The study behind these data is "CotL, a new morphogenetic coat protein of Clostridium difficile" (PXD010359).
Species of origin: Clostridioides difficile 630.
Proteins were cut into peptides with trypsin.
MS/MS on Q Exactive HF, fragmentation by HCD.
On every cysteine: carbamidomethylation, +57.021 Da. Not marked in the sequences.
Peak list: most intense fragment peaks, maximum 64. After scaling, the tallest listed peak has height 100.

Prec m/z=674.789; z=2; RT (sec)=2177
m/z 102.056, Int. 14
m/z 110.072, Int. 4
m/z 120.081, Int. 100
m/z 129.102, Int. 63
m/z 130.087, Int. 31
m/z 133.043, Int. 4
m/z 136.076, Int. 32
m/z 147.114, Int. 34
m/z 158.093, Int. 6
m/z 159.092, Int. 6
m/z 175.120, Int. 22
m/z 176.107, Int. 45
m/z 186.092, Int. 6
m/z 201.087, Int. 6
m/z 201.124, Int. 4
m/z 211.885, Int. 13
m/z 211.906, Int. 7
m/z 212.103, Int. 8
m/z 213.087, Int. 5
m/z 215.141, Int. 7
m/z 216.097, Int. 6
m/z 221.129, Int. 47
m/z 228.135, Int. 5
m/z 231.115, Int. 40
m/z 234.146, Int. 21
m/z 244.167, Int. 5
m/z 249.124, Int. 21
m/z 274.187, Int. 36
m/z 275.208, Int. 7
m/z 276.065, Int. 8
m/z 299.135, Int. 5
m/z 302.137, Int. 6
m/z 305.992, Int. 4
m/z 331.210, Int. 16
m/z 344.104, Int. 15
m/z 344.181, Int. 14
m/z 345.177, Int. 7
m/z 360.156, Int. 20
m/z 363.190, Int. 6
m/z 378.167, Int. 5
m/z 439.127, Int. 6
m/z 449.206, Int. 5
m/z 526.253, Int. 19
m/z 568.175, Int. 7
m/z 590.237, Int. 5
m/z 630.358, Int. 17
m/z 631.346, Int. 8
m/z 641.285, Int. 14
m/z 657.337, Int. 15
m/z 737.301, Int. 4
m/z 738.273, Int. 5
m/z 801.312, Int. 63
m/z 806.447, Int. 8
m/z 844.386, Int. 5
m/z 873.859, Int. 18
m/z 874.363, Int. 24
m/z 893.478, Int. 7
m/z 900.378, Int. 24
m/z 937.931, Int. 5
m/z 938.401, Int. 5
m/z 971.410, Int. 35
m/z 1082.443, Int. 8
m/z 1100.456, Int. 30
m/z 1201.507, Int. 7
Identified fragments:
imm. E 102.06
imm. F 120.08
y_1-H2O 129.10
y_1-NH3 130.09
imm. C(cam) 133.04
imm. Y 136.08
y_1 147.11
internal Q[Deamidated]A 201.09
a_2 221.13
b_2-H2O 231.12
y_2 234.15
b_2 249.12
internal CD 276.07
internal TQ[Deamidated]A 302.14
y_3-H2O 345.18
b_3-H2O 360.16
y_3 363.19
b_3 378.17
internal CDY 439.13
b_4 449.21
y_4 526.25
internal CDYE 568.18
y_5 641.29
y_6 801.31
y_7 900.38
y_8 971.41
y_9-H2O 1082.44
y_9 1100.46
y_10 1201.51
Potential peptides:
* FTQ[Deamidated]AVCDYESK (secure, 99%)
Elemental formula: C58H85N13O22S
Monoisotopic mass: 1347.5653 Da
Intensity explained: 65%
Bond coverage: 10 of 10
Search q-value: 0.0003
Protein: Spore coat peptide assembly protein CotF (cotF, Q189E5)
Precursor neutral mass: 1347.563 Da
Order not fixed by the main ion series: none